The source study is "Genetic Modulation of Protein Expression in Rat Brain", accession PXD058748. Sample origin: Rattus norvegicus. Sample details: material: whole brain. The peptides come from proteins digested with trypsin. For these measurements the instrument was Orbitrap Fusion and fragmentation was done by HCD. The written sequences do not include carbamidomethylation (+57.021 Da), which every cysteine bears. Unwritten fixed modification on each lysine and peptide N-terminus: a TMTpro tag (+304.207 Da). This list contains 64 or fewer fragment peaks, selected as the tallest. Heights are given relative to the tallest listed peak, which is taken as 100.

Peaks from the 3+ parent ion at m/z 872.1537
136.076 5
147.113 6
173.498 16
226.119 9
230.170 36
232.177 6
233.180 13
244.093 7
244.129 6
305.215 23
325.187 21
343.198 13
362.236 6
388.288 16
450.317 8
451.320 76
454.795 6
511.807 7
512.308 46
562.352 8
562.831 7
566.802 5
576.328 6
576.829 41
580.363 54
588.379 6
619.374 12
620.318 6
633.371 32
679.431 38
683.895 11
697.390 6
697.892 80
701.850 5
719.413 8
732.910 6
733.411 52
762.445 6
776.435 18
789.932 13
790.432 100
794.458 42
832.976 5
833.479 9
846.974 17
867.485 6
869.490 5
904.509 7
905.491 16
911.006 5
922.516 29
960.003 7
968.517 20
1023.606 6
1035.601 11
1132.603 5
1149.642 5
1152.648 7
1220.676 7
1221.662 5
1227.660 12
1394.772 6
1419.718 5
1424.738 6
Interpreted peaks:
y1: 451.320
y2: 580.363
y3: 679.431
y4: 794.458
y5: 922.516
y6: 1035.601
y7: 1149.642
y8: 1220.676
b1: 362.236
b3(2+): 454.795
b4: 1023.606
b4(2+): 512.308
b5: 1152.648
b5(2+): 576.829
b6(2+): 633.371
b7: 1394.772
b7(2+): 697.892
b8(2+): 733.411
b9(2+): 790.432
b10(2+): 846.974
b11(2+): 911.006
b12(2+): 968.517
y2-H2O: 562.352
y5-H2O: 904.509
y5-NH3: 905.491
b12-NH3(2+): 960.003
internal-QD: 244.093
whole tag: 305.215
First choice: GKNDELEANIQDVEK
Estimated probability: 99%
Alternative assignments: none
Calculated mass: 2613.4431 Da | Error: -1.5 ppm | Intensity explained: 69% | Cleavages seen: 13 of 14 | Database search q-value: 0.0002